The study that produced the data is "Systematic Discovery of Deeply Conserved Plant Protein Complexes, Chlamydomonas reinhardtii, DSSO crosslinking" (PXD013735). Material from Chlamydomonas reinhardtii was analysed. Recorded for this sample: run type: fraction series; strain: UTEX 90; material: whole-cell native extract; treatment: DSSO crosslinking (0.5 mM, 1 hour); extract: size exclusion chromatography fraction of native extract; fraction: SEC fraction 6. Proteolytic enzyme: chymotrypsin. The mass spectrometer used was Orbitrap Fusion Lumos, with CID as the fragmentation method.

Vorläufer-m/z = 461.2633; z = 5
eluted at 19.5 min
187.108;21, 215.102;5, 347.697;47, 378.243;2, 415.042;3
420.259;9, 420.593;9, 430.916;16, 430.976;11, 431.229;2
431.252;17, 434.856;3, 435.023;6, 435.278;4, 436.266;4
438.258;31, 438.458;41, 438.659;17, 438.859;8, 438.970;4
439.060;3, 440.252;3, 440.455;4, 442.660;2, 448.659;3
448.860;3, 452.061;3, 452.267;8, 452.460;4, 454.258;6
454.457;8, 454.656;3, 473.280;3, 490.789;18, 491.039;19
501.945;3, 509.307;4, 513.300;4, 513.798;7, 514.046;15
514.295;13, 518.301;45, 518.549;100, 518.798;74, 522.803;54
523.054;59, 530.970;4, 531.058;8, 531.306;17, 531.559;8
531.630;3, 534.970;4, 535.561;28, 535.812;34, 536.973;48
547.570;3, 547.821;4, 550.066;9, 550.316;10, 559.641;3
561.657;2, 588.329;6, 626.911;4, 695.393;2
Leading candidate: DVQTKKVNTLIRPDGQKKAY
Certainty: 0.90
Modifications: none
Formula: C101H172N30O31
Calculated monoisotopic mass: 2301.2805 Da
Precursor error: -0.2 ppm
Matched intensity: 26%
Cleavages seen: 8 of 19
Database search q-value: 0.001
Protein match: Large ribosomal subunit protein uL23c (CHLRE_06g282500v5, A8J239)
Location: 109-128
Species: Chlamydomonas reinhardtii
Observed mass: 2301.280 Da
Order not fixed by the main ion series: Q3-K6, T9-L10, I11-D14, G15-Q16, K17-Y20
Peak assignments: a2 187.11, b2 215.10, y6(2+) 347.70, y19(5+) 438.26, y19(5+) iso1 438.46, y19(5+) iso2 438.66, y19(5+) iso3 438.86, y13(3+) 501.95, y4 509.31, y14(3+) 534.97, b14(3+) 536.97, y10(2+) 588.33, y12(2+) 695.39